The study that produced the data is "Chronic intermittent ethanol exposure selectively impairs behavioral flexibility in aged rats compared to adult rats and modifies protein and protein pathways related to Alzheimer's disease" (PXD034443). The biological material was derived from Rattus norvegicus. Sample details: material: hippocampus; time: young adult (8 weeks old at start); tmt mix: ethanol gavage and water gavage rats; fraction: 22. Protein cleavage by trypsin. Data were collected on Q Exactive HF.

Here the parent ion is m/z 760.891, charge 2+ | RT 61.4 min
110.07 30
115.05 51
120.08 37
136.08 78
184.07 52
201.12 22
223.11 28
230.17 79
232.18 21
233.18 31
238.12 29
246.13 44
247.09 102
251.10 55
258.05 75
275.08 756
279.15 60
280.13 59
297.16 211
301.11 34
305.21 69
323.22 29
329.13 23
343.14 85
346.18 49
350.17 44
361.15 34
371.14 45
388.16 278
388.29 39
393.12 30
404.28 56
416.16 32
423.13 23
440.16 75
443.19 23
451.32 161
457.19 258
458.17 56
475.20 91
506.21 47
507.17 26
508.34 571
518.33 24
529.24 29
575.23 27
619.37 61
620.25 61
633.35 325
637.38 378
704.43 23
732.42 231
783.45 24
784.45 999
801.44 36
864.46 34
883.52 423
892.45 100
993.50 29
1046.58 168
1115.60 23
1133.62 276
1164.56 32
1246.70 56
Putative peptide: NC[+57.0215]ISYVFEGK[+304.2071] (prob. 0.99)
Chemical formula: C62[13C]7H106N14[15N]2O20S; Calculated mass: 1519.7666 Da; Bond coverage: 8 of 9; Stretches of unproven order: N1-C2
What each peak is: y1 451.32, y2 508.34, y3 637.38, y4 784.45, y5 883.52, y6 1046.58, y7 1133.62, y8 1246.70, b2 275.08, b3 388.16, b4 475.20, y3-H2O 619.37, y7-H2O 1115.60, b2-NH3 258.05, b3-NH3 371.14, b4-H2O 457.19, b4-NH3 458.17, b5-H2O 620.25, a2 247.09, IS internal 201.12, SY-CO internal 223.11, SY internal 251.10, C[+57.0215]IS-H2O internal 343.14, SYV internal 350.17, C[+57.0215]IS internal 361.15, imm(F) 120.08, imm(Y) 136.08, tag ion 305.21